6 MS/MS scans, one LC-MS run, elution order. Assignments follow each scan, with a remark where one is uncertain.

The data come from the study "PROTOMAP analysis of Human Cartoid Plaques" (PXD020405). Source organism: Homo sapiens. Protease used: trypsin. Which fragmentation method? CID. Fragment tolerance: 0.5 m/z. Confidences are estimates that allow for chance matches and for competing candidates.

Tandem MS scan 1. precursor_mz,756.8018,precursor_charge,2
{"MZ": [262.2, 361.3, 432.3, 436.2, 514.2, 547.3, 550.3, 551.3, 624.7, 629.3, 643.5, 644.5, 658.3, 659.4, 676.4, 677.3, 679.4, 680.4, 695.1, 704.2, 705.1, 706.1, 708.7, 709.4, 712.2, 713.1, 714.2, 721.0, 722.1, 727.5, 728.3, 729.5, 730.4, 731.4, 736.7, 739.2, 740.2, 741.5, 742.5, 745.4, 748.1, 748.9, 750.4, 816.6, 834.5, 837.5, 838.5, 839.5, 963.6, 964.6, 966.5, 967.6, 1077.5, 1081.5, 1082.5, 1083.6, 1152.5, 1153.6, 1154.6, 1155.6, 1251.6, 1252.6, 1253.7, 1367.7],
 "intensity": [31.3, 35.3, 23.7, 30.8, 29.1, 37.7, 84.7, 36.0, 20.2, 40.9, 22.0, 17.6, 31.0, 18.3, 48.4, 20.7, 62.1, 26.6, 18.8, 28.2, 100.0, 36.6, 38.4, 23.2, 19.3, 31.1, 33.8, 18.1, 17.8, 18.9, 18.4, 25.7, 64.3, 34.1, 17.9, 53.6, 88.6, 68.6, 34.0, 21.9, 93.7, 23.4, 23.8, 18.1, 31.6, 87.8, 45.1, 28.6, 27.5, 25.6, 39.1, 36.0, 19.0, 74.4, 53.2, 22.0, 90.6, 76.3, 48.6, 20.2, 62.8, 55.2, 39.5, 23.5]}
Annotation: 262.2 -> b2 or y2 | 361.3 -> b3 | 432.3 -> b4 | 436.2 -> y3 | 547.3 -> b5 | 550.3 -> y4 | 551.3 -> y4 M+1 | 676.4 -> b6 | 677.3 -> b6 M+1 | 679.4 -> y5 | 680.4 -> y5 M+1 | 745.4 -> b7-H2O | 748.1 -> precursor-H2O²⁺ | 750.4 -> y6 | 834.5 -> b8 | 837.5 -> y7 | 838.5 -> y7 M+1 | 963.6 -> b9 | 966.5 -> y8 | 1077.5 -> b10 | 1081.5 -> y9 | 1082.5 -> y9 M+1 | 1152.5 -> y10 | 1153.6 -> y10 M+1 | 1251.6 -> y11 | 1252.6 -> y11 M+1
Assignment: TC(+57.02)VADESAENC(+71.04)DK (fair, 70%) / something unlisted (speculative, 30%)

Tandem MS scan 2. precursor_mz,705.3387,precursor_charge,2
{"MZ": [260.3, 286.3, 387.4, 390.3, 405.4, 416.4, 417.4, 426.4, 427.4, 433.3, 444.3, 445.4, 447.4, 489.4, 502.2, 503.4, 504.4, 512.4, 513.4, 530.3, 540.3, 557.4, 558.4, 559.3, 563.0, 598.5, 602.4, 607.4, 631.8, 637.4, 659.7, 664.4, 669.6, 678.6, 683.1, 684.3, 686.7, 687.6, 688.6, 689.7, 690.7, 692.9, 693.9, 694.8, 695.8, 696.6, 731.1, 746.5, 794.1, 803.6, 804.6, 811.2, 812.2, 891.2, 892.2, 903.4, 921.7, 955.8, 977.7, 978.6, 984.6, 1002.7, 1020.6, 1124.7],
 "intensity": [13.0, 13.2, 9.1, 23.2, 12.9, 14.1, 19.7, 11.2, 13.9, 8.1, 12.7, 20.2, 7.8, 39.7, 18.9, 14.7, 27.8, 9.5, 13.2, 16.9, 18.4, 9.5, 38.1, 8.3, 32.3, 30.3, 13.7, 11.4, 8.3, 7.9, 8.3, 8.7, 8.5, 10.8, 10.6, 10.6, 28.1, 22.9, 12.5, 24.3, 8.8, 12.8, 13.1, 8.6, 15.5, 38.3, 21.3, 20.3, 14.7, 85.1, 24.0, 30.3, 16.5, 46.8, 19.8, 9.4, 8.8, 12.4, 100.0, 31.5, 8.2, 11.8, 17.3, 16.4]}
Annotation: 286.3 -> b3 | 390.3 -> y3 | 405.4 -> a4 | 433.3 -> b4 | 489.4 -> y4 | 563.0 -> y10²⁺ | 598.5 -> y11²⁺ | 602.4 -> y5 | 607.4 -> b5 | 664.4 -> b6 | 689.7 -> y6 | 690.7 -> y6 M+1 | 696.6 -> precursor-H2O²⁺ | 746.5 -> y7 | 803.6 -> y8 | 804.6 -> y8 M+1 | 977.7 -> y9 | 978.6 -> y9 M+1 | 1002.7 -> b10-H2O | 1020.6 -> b10 | 1124.7 -> y10
Assignment: VDAFC(+71.04)GGSIVNEK (good, 90%)
Mods: propionamide on C5
Intensity explained: 46%
Bonds covered: 9 of 12
Source protein: Coagulation factor IX (F9, P00740)
Stretches of unproven order: V1-D2, N11-K13

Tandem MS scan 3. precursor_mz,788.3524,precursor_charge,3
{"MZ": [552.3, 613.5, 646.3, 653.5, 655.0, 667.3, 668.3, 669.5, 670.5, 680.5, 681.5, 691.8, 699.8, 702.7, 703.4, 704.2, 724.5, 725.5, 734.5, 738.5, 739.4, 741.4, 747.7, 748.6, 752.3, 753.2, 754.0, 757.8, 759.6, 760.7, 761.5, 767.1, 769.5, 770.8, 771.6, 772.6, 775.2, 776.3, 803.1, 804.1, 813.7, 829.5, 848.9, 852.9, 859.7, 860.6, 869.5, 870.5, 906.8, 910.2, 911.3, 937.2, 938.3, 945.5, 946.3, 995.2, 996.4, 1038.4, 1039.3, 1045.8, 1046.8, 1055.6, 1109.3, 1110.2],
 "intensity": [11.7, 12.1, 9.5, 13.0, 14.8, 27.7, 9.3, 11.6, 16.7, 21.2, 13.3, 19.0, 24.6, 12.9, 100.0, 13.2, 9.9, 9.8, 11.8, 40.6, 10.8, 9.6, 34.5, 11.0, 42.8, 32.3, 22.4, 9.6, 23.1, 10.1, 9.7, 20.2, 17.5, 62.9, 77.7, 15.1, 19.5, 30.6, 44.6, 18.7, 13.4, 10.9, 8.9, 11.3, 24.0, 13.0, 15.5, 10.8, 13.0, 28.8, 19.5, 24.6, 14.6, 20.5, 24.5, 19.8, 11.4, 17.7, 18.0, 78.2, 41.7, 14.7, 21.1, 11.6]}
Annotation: 552.3 -> y4 | 655.0 -> b11²⁺ | 667.3 -> y5 | 668.3 -> y5 M+1 | 738.5 -> y6 | 739.4 -> y6 M+1 | 759.6 -> b7 | 760.7 -> b7 M+1 | 803.1 -> y13²⁺ | 813.7 -> b14²⁺ | 859.7 -> y14²⁺ | 869.5 -> y7 | 870.5 -> y7 M+1 | 906.8 -> b16²⁺ | 910.2 -> y15²⁺ | 945.5 -> y16²⁺ | 995.2 -> y17²⁺ | 1045.8 -> y18²⁺ | 1055.6 -> y9 | 1109.3 -> b19²⁺
Assignment: LC(+57.02)TVATLRETYGEMADC(+71.04)C(+57.02)AK (fair, 75%) / something unlisted (speculative, 25%)

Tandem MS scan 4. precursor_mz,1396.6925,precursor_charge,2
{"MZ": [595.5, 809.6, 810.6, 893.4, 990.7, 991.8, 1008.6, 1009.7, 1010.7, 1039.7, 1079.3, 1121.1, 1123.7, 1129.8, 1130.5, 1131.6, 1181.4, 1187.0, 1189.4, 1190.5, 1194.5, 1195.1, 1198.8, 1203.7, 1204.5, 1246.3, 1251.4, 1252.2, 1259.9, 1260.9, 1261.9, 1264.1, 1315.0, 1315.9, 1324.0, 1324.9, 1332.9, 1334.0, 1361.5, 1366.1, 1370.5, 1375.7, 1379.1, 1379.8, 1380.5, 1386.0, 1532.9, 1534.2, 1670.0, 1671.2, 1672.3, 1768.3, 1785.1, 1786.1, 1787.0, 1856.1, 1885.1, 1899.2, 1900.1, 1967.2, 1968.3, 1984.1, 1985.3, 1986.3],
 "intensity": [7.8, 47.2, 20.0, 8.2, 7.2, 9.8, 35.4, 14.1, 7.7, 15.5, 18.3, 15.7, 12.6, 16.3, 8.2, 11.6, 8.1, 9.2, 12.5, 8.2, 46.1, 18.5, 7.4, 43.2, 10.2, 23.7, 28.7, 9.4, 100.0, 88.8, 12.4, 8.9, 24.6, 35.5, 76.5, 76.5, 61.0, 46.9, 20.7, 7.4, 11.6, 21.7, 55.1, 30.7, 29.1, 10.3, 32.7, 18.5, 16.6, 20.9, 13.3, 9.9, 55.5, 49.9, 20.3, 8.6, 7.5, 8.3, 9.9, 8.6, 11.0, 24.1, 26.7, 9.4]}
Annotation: 595.5 -> b5 | 809.6 -> b7 | 810.6 -> b7 M+1 | 990.7 -> y8-H2O | 1008.6 -> y8 | 1009.7 -> y8 M+1 | 1039.7 -> b9 | 1079.3 -> b18²⁺ | 1123.7 -> y9 | 1129.8 -> b19²⁺ | 1259.9 -> b21²⁺ | 1324.0 -> b22²⁺ | 1532.9 -> b13 | 1670.0 -> b14 | 1671.2 -> b14 M+1 | 1785.1 -> b15 | 1786.1 -> b15 M+1 | 1885.1 -> y15 | 1984.1 -> y16 | 1985.3 -> y16 M+1
Assignment: LVRPEVDVMC(+71.04)TAFHDNEETFLKK (fair, 70%) / something unlisted (speculative, 30%)

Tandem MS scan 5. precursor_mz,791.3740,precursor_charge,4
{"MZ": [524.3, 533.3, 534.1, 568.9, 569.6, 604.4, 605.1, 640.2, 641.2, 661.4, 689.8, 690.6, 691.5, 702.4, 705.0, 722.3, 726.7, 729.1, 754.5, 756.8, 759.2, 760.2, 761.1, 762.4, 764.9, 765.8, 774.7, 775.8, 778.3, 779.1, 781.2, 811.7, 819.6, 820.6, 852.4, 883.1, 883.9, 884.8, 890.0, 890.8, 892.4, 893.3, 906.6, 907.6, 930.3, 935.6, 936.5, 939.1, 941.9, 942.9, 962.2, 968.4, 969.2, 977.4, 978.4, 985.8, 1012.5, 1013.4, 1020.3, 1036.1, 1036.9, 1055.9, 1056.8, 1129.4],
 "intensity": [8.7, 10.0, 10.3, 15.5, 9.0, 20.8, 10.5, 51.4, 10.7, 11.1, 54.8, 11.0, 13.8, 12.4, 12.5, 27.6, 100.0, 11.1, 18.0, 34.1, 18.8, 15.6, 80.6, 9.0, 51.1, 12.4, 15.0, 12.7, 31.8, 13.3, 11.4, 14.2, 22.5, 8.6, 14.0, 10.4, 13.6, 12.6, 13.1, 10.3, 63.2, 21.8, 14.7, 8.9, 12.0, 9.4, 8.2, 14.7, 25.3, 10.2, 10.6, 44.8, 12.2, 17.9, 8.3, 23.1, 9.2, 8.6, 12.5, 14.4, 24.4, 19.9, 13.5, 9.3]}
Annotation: 524.3 -> y3 | 661.4 -> y4 | 762.4 -> y5 | 852.4 -> b16²⁺ or y23³⁺ | 941.9 -> y16²⁺ | 1020.3 -> b19²⁺ | 1036.1 -> y18²⁺ | 1129.4 -> b21²⁺
Assignment: C(+71.04)SPHLVLSALTSDNHGATYAFSGTHYWR (fair, 65%) / something unlisted (speculative, 35%)

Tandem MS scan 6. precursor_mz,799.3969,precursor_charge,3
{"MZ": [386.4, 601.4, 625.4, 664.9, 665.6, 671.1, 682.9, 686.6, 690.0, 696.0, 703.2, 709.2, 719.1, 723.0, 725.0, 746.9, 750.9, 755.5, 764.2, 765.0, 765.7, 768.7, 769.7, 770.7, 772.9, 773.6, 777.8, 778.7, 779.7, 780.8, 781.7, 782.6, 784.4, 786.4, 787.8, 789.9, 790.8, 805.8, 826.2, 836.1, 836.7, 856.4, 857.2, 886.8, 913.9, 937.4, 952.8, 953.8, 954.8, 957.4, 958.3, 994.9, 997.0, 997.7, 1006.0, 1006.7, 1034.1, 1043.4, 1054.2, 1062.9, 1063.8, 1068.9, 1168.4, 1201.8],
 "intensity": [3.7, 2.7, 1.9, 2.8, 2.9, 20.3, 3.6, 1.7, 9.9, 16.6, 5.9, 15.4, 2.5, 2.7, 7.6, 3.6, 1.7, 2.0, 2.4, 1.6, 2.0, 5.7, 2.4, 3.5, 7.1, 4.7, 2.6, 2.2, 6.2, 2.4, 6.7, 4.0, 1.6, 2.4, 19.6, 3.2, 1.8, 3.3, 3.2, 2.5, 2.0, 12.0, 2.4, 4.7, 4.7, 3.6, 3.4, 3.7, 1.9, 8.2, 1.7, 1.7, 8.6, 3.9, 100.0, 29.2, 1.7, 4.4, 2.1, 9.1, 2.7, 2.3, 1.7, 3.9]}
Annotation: 386.4 -> b4 | 671.1 -> y18³⁺ | 709.2 -> y12²⁺ or y19³⁺ | 786.4 -> b8 | 856.4 -> y15²⁺ | 957.4 -> y17²⁺ | 997.0 -> y18-H2O²⁺ | 1006.0 -> y18²⁺ | 1062.9 -> y19²⁺
Assignment: ASLNPSDTPPSVVN(+0.98)EDFLHDLK (tentative, 60%) / something unlisted (tentative, 40%)